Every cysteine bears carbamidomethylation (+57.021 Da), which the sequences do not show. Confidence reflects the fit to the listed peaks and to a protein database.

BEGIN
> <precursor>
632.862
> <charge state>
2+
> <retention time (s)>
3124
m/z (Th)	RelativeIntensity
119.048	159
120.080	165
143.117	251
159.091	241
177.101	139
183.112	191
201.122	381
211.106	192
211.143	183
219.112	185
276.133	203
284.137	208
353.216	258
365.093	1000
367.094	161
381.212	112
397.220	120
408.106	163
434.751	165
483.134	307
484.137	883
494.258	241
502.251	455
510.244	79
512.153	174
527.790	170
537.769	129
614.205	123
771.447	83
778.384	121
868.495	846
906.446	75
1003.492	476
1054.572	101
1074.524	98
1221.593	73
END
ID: LPWPGNIAQLR - 90%
Modified residues: none
Formula: C59H93N17O14
Matched intensity: 21%
Bond coverage: 3 of 10
Species: Mycolicibacterium smegmatis
Explained peaks:
y8: 868.495
immonium W: 159.091
b2: 211.143
y9^2: 527.790
y8^2: 434.751
b3: 397.220
y9: 1054.572
y7: 771.447
Likely also present: EVGIGFAFAPQFHPSYK (3+, m/z 632.32): y4 494.258, y6 778.384, y7 906.446, y8 1003.492, y9 1074.524, y10 1221.593

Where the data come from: In terms of species, the sample is from Mycolicibacterium smegmatis. Sample conditions: material: cells; genotype: CarD-FLAG; treatment: anhydrotetracycline induction; dose: 1 ng/mL anhydrotetracycline; time: stationary phase (24 h); medium: Middlebrook 7H9 with 0.2% glycerol and 0.05% Tween 80; extract: anti-FLAG immunoprecipitation eluate. Enzyme used for proteolysis: trypsin. Fragmentation was carried out by HCD, with Orbitrap Fusion Lumos as the instrument.